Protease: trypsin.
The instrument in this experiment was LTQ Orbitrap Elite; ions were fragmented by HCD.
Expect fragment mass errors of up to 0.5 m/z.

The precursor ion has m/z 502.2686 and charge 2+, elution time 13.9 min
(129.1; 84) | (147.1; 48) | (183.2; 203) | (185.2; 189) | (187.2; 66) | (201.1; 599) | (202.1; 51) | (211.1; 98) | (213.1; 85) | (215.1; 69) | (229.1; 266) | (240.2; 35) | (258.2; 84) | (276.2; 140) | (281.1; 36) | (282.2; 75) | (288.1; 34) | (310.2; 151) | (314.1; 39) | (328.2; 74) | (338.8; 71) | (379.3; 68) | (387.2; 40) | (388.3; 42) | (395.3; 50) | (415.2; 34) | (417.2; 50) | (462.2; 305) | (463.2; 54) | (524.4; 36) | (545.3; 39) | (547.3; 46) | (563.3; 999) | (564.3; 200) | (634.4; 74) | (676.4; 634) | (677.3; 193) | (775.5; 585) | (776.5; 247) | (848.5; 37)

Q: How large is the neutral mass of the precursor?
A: A neutral mass of 1002.523 Da follows from (m/z − 1.00728) × 2.

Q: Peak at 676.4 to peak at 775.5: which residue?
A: The two peaks differ by 99.1; this matches valine (V), residue mass 99.1.

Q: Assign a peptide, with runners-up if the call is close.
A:
#1 EVVITGEEK [secure]

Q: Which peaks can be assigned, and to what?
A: 563.3 [y5]; 676.4 [y6]; 201.1 [a2]; 775.5 [y7]; 462.2 [y4]; 229.1 [b2]; 776.5 [y7 isotope]; 564.3 [y5 isotope]; 677.3 [y6 isotope]; 310.2 [b3-H2O]; 276.2 [y2]; 211.1 [b2-H2O]; 129.1 [y1-H2O]; 258.2 [y2-H2O]; 282.2 [y5++]; 328.2 [b3]; 338.8 [y6++]; 463.2 [y4 isotope]; 147.1 [y1]; 387.2 [y3-H2O]; 545.3 [y5-H2O]; 524.4 [b5-H2O]

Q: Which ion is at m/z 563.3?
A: The ion y5 gives the peak at m/z 563.3; it corresponds to the last 5 residues (TGEEK), charge 1+.

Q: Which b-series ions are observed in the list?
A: b2 and b3.